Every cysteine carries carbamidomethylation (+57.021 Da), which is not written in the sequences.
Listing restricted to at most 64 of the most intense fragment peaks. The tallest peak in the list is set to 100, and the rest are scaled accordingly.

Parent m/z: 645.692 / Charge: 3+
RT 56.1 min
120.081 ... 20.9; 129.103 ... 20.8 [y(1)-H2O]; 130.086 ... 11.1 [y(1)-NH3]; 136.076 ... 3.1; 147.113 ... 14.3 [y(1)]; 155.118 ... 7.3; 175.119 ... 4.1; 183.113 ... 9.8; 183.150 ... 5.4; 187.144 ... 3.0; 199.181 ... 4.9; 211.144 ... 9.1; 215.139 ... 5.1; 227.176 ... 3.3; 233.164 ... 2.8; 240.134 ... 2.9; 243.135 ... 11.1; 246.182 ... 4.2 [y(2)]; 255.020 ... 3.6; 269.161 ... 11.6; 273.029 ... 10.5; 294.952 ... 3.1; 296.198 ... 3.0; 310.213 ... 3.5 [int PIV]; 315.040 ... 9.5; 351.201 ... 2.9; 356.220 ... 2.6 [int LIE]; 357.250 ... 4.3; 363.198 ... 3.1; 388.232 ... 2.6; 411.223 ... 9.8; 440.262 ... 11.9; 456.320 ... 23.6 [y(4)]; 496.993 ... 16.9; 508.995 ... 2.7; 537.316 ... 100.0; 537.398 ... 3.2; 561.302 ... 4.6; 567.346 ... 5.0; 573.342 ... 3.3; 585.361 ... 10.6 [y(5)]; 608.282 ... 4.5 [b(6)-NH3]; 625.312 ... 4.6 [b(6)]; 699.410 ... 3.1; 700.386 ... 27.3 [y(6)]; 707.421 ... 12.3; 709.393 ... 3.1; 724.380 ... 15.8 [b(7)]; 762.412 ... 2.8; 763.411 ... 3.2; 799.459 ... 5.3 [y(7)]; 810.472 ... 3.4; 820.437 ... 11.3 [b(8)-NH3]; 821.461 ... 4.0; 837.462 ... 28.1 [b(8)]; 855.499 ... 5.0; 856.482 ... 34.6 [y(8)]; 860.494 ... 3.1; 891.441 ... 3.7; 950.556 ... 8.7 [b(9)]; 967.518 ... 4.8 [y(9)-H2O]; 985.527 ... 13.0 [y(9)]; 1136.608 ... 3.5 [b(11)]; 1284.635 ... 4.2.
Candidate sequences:
1. VPAGNWVLIEGVDQ[+0.9840]PIVK (99%)
Molecular formula: C90H143N21O26; Explained intensity: 42%; From protein: 116 kDa U5 small nuclear ribonucleoprotein component (EFTUD2, Q15029); Protein positions: 544-561; Residues the ladder does not order: V1-W6, P15-I16

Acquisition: Source species: Homo sapiens. The enzyme used for digestion was trypsin. Fragment ions were generated by HCD.